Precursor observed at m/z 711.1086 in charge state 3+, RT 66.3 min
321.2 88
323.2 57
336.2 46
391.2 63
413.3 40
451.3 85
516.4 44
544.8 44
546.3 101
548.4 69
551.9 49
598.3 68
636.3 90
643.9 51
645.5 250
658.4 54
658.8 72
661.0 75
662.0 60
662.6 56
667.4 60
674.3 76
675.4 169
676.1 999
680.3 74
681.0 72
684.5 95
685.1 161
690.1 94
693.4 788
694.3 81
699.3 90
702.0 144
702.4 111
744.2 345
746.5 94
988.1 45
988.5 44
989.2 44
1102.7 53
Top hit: (+304.21)-RLTTVVGAPSVTPPK(+304.21)
Match confidence: 0.99
Formula: C84[13C]14H169N21[15N]4O26; Precursor error: +0.8 ppm; Matched intensity: 43%; Bonds covered: 8 of 14; From protein: Neutral metalloproteinase (KY5_2644, A0A291Q7R8); Residues: 59-73; Measured neutral mass: 2130.304 Da; Order taken from the database: R1-T3, T4-G7, P9-S10
Assigned peaks: b11²⁺ 693.4 | b12²⁺ 744.2 | y3 645.5 | b3 675.4 | b11-H2O²⁺ 684.5 | y4 746.5 | y1 451.3 | y2 548.4 | y3²⁺ 323.2 | b3-NH3 658.4 | b8 1102.7 | b10²⁺ 643.9 | b8²⁺ 551.9 | b7²⁺ 516.4

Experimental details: In terms of species, the sample is from Streptomyces formicae. Recorded for this sample: material: whole-cell biomass; medium: SFM agar; time: 5 days growth. The digest was prepared with trypsin. MS/MS on Orbitrap Eclipse, fragmentation by CID. MS2 resolution: low (0.5 m/z tolerance).